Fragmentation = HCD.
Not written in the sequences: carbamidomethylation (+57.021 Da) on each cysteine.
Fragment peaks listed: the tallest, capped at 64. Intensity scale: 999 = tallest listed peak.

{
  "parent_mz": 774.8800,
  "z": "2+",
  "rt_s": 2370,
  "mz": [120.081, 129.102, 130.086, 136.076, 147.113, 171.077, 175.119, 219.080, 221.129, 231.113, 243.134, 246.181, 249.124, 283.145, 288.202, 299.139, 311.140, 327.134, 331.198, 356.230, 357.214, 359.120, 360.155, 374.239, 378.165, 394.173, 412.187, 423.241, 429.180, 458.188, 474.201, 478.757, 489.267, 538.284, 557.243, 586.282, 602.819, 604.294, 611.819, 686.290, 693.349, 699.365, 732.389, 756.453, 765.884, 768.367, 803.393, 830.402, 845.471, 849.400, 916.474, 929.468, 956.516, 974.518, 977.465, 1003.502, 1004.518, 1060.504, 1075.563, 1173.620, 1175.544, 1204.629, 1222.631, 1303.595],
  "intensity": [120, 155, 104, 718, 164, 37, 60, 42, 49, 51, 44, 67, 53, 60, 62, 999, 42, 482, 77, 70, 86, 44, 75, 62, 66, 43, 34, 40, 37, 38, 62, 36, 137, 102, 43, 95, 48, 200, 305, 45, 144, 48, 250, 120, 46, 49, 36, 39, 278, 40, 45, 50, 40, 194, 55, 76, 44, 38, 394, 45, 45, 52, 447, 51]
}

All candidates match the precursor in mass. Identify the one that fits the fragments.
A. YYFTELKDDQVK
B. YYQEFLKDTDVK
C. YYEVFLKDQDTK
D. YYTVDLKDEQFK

YYFTELKDDQVK, choice A. Matching the b and y ions to the spectrum gives 18 for A, 7 for B, 5 for C and 5 for D.

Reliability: 99%
Marked peaks: 120.081 (imm F), 129.102 (y1-H2O), 130.086 (y1-NH3), 136.076 (imm Y), 147.113 (y1), 221.129 (FT-CO internal), 231.113 (FT-H2O internal), 243.134 (EL internal), 246.181 (y2), 249.124 (FT internal), 283.145 (YF-CO internal), 299.139 (a2), 311.140 (YF internal), 327.134 (b2), 356.230 (y3-H2O), 357.214 (y3-NH3), 359.120 (DDQ internal), 360.155 (FTE-H2O internal), 374.239 (y3), 378.165 (FTE internal), 394.173 (YFT-H2O internal), 412.187 (YFT internal), 423.241 (y7 2+), 458.188 (DDQV internal), 474.201 (b3), 478.757 (y8-H2O 2+), 489.267 (y4), 538.284 (y9 2+), 557.243 (b4-H2O), 586.282 (y5-H2O), 602.819 (y10-H2O 2+), 604.294 (y5), 611.819 (y10 2+), 686.290 (b5-H2O), 693.349 (y11 2+), 732.389 (y6), 765.884 (prec-H2O 2+), 845.471 (y7), 974.518 (y8), 1060.504 (b8), 1075.563 (y9), 1204.629 (y10-H2O), 1222.631 (y10), 1303.595 (b10)